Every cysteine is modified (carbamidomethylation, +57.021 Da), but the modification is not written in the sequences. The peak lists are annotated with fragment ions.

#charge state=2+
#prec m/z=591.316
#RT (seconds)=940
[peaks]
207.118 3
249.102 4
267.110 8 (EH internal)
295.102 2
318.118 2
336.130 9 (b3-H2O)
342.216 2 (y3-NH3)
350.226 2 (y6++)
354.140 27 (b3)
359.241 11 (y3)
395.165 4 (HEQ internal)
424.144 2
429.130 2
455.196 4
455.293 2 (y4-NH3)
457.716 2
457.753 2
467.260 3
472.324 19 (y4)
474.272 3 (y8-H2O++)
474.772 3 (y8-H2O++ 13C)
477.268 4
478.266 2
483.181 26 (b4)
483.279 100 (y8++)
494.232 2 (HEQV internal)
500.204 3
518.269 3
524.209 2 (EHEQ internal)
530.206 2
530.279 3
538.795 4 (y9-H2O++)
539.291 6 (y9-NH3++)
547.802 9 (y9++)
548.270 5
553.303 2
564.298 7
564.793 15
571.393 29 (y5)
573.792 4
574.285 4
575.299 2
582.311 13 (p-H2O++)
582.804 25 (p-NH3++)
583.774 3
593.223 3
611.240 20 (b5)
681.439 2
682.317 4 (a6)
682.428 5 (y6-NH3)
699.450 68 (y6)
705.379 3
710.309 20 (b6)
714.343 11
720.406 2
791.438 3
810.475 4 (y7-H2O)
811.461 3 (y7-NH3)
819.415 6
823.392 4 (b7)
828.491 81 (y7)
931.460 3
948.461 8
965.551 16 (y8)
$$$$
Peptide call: SEHEQVILAR - 0.99
Modified residues: none
Chemical formula: C50H84N16O17
Theoretical neutral mass: 1180.6200 Da
Share of listed intensity explained: 81%
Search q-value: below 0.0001
Protein match: Ribonuclease Y (rny, A0A444VW74)
Precursor neutral mass: 1180.617 Da
Probably mixed in: SFENDLSKDK, 2+, precursor 591.79. Ions: y4 477.268; b5 593.223; y6 705.379; y7 819.415; y8 948.461

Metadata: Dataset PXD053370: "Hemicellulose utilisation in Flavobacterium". The sample originates from Flavobacterium sp. F52. Cultures harvested at mid-late growth, lysed by boiling in LDS buffer, single SDS-PAGE gel band excised, reduced/alkylated, trypsin digested; nanoLC-ESI-MS/MS on Orbitrap Fusion, 60 min gradient, 25 cm column; MaxQuant LFQ. Sample conditions: strain: DSM2064 (UW101); material: whole cells; medium: minimal A medium with xyloglucan. The digesting enzyme was trypsin. Acquired on Orbitrap Fusion.